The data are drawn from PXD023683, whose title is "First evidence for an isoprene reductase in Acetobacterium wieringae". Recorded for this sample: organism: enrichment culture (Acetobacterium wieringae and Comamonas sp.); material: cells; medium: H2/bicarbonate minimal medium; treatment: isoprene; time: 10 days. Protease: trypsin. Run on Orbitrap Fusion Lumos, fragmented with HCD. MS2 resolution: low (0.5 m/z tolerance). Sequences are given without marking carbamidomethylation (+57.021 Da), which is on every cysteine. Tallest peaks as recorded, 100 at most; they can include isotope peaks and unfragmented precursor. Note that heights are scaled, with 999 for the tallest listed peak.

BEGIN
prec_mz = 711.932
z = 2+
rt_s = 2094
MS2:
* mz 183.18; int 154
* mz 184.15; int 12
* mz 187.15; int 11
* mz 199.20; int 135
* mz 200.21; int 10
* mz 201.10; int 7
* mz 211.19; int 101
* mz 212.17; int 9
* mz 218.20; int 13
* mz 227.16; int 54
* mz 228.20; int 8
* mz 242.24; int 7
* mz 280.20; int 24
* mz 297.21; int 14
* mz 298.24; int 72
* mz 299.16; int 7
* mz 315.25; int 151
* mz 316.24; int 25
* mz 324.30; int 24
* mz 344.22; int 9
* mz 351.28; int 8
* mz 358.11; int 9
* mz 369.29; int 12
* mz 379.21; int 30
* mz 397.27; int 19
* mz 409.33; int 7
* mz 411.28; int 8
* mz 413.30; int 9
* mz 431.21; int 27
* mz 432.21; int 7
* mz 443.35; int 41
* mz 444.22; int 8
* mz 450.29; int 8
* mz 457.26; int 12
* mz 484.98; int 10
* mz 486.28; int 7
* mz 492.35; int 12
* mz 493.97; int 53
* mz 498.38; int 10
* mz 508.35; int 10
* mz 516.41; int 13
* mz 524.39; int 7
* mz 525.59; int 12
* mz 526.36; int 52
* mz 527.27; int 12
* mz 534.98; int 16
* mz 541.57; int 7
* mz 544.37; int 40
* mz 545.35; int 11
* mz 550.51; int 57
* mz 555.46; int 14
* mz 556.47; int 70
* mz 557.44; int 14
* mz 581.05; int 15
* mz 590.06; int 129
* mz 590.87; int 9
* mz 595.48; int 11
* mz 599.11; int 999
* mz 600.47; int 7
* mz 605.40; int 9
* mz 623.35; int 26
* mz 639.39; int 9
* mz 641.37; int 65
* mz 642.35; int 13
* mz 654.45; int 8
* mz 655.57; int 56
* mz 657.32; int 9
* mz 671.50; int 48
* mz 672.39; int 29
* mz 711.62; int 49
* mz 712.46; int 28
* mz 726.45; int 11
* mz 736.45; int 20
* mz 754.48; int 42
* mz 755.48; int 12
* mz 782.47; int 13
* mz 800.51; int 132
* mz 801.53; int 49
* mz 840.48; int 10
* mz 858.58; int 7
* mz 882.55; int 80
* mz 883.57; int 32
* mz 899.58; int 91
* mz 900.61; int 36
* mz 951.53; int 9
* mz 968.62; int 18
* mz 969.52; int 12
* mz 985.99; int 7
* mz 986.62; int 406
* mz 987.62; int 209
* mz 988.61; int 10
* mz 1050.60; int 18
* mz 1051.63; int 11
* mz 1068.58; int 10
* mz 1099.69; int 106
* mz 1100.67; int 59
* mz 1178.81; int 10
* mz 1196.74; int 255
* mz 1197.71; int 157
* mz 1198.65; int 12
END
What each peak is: 315.25 -> y3; 443.35 -> y4; 556.47 -> y5; 671.50 -> y6; 800.51 -> y7; 899.58 -> y8; 986.62 -> y9; 493.97 -> y9^2; 1099.69 -> y10; 550.51 -> y10^2; 1196.74 -> y11; 599.11 -> y11^2; 655.57 -> y12^2; 227.16 -> b2; 324.30 -> b3; 623.35 -> b6; 298.24 -> y3-NH3; 882.55 -> y8-NH3; 590.06 -> y11-H2O^2; 199.20 -> a2; 444.22 -> y4 iso1; 557.44 -> y5 iso1; 801.53 -> y7 iso1; 883.57 -> y8-NH3 iso1; 900.61 -> y8 iso1; 987.62 -> y9 iso1; 1100.67 -> y10 iso1; 1197.71 -> y11 iso1
Plausible peptides:
- LLPLSVEDLKPAK: 99%
Modified residues: none
Formula: C66H115N15O19
Theoretical neutral mass: 1421.8494 Da
Share of listed intensity explained: 73%
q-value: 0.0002
Neutral mass: 1421.849 Da
Stretches of unproven order: P11-K13